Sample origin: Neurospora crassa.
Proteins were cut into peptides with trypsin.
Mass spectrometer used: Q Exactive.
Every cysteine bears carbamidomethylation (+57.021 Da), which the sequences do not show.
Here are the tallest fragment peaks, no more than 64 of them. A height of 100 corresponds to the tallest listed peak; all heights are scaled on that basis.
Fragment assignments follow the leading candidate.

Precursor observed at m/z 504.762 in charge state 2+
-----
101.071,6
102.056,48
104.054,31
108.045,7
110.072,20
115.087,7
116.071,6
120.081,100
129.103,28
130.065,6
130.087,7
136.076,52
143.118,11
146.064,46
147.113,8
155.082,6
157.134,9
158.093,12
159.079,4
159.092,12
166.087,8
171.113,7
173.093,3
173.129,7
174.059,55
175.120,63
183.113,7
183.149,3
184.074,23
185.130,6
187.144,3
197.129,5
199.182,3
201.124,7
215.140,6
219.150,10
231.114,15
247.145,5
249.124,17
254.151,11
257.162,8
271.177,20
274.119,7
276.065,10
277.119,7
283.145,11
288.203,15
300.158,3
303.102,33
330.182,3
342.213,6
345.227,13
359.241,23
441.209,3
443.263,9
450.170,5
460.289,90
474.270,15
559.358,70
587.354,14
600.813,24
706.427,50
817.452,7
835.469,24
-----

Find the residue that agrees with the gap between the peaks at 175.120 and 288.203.
The gap amounts to 113.083; the matching residue is leucine or isoleucine (L/I) at residue mass 113.084.

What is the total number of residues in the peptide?
The peptide is 8 residues long.

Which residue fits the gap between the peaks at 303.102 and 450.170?
The spacing of 147.068 matches phenylalanine (F), whose residue mass is 147.068.

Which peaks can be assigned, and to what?
- y(1)+, 175.12
- y(2)+, 288.20
- y(3)+, 359.24
- y(4)+, 460.29
- y(5)+, 559.36
- y(6)+, 706.43
- y(7)+, 835.47
- b(1)+, 174.06
- b(2)+, 303.10
- b(3)+, 450.17
- y(1)-NH3+, 158.09
- y(2)-NH3+, 271.18
- y(3)-NH3+, 342.21
- y(4)-NH3+, 443.26
- y(7)-H2O+, 817.45
- a(1)+, 146.06
- internal-TA-H2O, 155.08
- internal-AL-CO, 157.13
- internal-TA, 173.09
- internal-VT-CO, 173.13
- internal-VT-H2O, 183.11
- internal-AL, 185.13
- internal-VT, 201.12
- internal-FV-CO, 219.15
- internal-FV, 247.15
- internal-EF-CO, 249.12
- internal-EF, 277.12
- immonium E, 102.06
- immonium M, 104.05
- immonium F, 120.08

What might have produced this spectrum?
{"(ac)-MEFVTALR": "99%"}

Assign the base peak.
mz=120.081; ion=immonium F; description=the immonium ion of phenylalanine